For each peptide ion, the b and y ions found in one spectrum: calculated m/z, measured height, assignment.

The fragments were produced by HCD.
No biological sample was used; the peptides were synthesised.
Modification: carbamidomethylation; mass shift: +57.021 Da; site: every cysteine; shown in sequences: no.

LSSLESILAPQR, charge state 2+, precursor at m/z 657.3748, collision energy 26
175.119:8 <y1>
201.123:24 <b2>
288.155:11 <b3>
303.178:3 <y2>
400.230:86 <y3>
401.239:17 <b4>
457.259:1 <y8^2>
471.267:98 <y4>
513.801:2 <y9^2>
530.282:14 <b5>
557.317:3 <y10^2>
584.352:100 <y5>
600.833:2 <y11^2>
617.314:11 <b6>
697.436:27 <y6>
730.398:12 <b7>
784.468:73 <y7>
843.482:8 <b8>
913.510:51 <y8>
914.519:24 <b9>
1026.594:11 <y9>
1113.626:15 <y10>
1200.658:6 <y11>

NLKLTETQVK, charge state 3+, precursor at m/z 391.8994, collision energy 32
147.113:53 <y1>
228.134:11 <b2>
238.147:7 <y4^2>
246.181:58 <y2>
356.229:27 <b3>
374.240:18 <y3>
400.729:4 <b7^2>
469.313:10 <b4>
473.782:13 <y8^2>
475.287:100 <y4>
530.324:2 <y9^2>
604.330:40 <y5>
705.378:37 <y6>
800.451:14 <b7>
818.462:29 <y7>

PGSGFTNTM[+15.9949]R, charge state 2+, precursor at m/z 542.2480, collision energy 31
155.081:67 <b2>
175.119:11 <y1>
242.114:37 <b3>
299.135:18 <b4>
322.154:4 <y2>
393.184:3 <y6^2>
421.695:1 <y7^2>
423.202:9 <y3>
446.203:16 <b5>
465.211:3 <y8^2>
493.722:3 <y9^2>
537.245:20 <y4>
547.251:4 <b6>
638.293:60 <y5>
661.294:3 <b7>
785.361:25 <y6>
842.383:38 <y7>
909.377:1 <b9>
929.415:58 <y8>
986.436:100 <y9>

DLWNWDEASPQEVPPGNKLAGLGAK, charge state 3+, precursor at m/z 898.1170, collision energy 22
229.118:9 <b2>
415.198:21 <b3>
513.309:3 <y11^2>
529.241:19 <b4>
561.835:100 <y12^2>
611.369:7 <y13^2>
675.891:3 <y14^2>
715.320:18 <b5>
788.446:38 <y16^2>
830.347:4 <b6>
831.962:34 <y17^2>
867.481:28 <y18^2>
932.002:20 <y19^2>
959.389:5 <b7>
989.516:77 <y20^2>
1030.427:7 <b8>
1082.555:47 <y21^2>
1117.458:6 <b9>
1122.663:26 <y12>
1139.577:56 <y22^2>
1232.616:6 <y23^2>
1570.681:6 <b13>

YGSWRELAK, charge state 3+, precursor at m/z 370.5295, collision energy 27
147.113:20 <y1>
218.150:9 <y2>
221.092:4 <b2>
308.124:1 <b3>
308.692:2 <y5^2>
331.234:3 <y3>
390.177:1 <b6^2>
401.732:5 <y6^2>
445.248:20 <y7^2>
460.277:1 <y4>
473.759:100 <y8^2>
616.378:2 <y5>
779.347:1 <b6>
892.431:1 <b7>